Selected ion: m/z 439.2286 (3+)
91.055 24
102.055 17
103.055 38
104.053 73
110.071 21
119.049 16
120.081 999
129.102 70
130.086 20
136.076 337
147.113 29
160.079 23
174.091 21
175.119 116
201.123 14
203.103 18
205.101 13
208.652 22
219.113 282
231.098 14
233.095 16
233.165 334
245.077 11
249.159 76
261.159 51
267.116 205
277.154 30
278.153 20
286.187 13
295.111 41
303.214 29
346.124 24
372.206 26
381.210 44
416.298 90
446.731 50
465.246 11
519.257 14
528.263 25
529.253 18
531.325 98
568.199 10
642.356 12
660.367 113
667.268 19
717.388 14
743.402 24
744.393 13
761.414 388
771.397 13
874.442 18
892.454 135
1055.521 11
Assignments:
120.081 → Imm-F
761.414 → y(6)
136.076 → Imm-Y
233.165 → a(2)
267.116 → YM-CO internal
892.454 → y(7)
175.119 → y(1)
660.367 → y(5)
531.325 → y(4)
416.298 → y(3)
249.159 → LY-CO internal
104.053 → Imm-M
261.159 → b(2)
446.731 → y(7)++
381.210 → y(6)++
295.111 → YM internal
277.154 → LY internal
303.214 → y(2)
372.206 → y(6)-H2O++
528.263 → y(8)++
743.402 → y(6)-H2O
346.124 → TED internal
208.652 → y(3)++
874.442 → y(7)-H2O
203.103 → TE-CO internal
102.055 → Imm-E
233.095 → MT internal
519.257 → y(8)-H2O++
231.098 → TE internal
744.393 → y(6)-NH3
205.101 → MT-CO internal
286.187 → y(2)-NH3
642.356 → y(5)-H2O
1055.521 → y(8)
245.077 → ED internal
First choice: FLYMTEDLKR, probability 99%
Calculated mass: 1314.6642 Da | Precursor error: -0.2 ppm | Intensity explained: 84% | Source protein: Glutathione S-transferase kappa (LOC127366841, A0A8C4DIA0) | Neutral mass: 1314.664 Da | Order not fixed by the main ion series: F1-L2

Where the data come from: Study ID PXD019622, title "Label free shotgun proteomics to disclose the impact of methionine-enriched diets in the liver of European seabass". This one is from Dicentrarchus labrax. Experimental condition: material: liver; time: 85 days of feeding. The protein sample was treated with trypsin for digestion. Recorded on Q Exactive.